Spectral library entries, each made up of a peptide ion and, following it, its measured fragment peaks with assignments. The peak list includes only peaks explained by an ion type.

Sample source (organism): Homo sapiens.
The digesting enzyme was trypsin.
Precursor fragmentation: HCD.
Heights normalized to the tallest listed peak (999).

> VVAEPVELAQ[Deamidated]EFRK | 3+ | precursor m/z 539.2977
102.056 122 E immonium
120.081 360 F immonium
129.103 213 y1-18
171.149 999 a2
199.144 370 b2
326.171 223 internal EPV
609.330 950 y10(2+)
708.369 130 y5
709.369 325 y12(2+)
758.902 77 y13(2+)
779.402 223 y6
892.490 222 y7
1021.530 244 y8
1217.656 147 y10
Assignment confidence: 0.99